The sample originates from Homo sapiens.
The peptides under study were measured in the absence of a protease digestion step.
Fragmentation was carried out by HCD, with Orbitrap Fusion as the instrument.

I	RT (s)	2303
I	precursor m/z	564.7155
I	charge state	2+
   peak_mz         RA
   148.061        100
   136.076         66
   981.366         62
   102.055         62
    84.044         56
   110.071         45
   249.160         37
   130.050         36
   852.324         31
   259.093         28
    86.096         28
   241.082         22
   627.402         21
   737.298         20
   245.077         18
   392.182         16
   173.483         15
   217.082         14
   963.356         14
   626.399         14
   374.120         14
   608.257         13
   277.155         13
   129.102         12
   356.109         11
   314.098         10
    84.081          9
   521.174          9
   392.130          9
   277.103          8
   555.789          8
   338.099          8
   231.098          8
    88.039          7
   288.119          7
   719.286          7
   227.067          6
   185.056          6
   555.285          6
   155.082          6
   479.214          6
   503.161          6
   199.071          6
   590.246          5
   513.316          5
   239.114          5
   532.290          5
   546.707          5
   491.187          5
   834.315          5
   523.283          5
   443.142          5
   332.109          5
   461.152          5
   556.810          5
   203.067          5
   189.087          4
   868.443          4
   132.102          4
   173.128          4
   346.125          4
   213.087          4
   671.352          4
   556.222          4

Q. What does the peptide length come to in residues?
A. 9 residues long.

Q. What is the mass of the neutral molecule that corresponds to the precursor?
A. Applying (m/z − 1.00728) × 2 yields 1127.416 Da.

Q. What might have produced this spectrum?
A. YLDSEEDEE (almost certain, 99%)

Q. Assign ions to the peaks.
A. {"y1+": 148.06, "y2+": 277.10, "y3+": 392.13, "y4+": 521.17, "b2+": 277.16, "b3+": 392.18, "b4+": 479.21, "b5+": 608.26, "b6+": 737.30, "b7+": 852.32, "b8+": 981.37, "y1-H2O+": 130.05, "y2-H2O+": 259.09, "y3-H2O+": 374.12, "y4-H2O+": 503.16, "b5-H2O+": 590.25, "b6-H2O+": 719.29, "b7-H2O+": 834.32, "b8-H2O+": 963.36, "a2+": 249.16, "internal DS-H2O": 185.06, "internal SE-CO": 189.09, "internal SE-H2O": 199.07, "internal DS": 203.07, "internal SE": 217.08, "internal ED-H2O": 227.07, "internal ED": 245.08, "internal DSE-H2O": 314.10, "internal DSE": 332.11, "internal SEE": 346.13, "internal DSEE": 461.15, "imm(E-H2O)": 84.04, "imm(L/I)": 86.10, "imm(D)": 88.04, "imm(E)": 102.06, "imm(Y)": 136.08}

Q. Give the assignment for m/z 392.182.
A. The peak at m/z 392.182 is b3+: the first 3 residues (YLD), charge 1+.

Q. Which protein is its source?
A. Interferon alpha-inducible protein 6 (IFI6, P09912), residues 122 to 130.

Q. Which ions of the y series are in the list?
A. y1, y2, y3 and y4.

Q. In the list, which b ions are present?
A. b2, b3, b4, b5, b6, b7 and b8.